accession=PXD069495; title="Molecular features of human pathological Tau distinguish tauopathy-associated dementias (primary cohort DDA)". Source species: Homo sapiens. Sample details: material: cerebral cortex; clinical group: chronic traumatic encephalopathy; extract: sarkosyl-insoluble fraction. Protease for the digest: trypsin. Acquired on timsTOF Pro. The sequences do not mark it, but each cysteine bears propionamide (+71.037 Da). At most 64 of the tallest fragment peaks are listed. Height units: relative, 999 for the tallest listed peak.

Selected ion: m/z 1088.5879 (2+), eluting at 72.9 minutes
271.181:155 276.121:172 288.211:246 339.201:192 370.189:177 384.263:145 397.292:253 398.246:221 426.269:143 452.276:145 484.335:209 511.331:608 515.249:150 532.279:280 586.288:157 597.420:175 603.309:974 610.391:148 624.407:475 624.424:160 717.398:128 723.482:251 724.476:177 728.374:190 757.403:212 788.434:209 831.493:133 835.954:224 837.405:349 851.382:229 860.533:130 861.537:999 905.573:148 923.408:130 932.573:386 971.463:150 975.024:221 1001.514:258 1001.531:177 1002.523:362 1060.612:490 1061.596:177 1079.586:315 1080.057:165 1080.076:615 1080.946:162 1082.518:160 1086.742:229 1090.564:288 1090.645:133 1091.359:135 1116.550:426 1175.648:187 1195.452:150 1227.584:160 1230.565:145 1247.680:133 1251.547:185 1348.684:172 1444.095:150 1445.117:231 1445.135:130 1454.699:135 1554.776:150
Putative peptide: GLGAVILVHAEN(+0.98)GDLIAQEQK (95%)
Monoisotopic mass: 2175.1535 Da | Mass error: +3.5 ppm | Share of listed intensity explained: 38% | Cleavages seen: 10 of 20 | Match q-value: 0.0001 | Protein's organism: Homo sapiens
Interpreted peaks:
- 398.246: b5
- 511.331: b6
- 515.249: y4-NH3
- 532.279: y4
- 586.288: y5-NH3
- 603.309: y5
- 624.407: b7
- 723.482: b8
- 860.533: b9
- 975.024: y18(2+)
- 1001.531: y9
- 1060.612: b11
- 1079.586: precursor-H2O(2+)
- 1080.076: precursor-NH3(2+)
- 1116.550: y10
- 1175.648: b12
- 1227.584: y11-H2O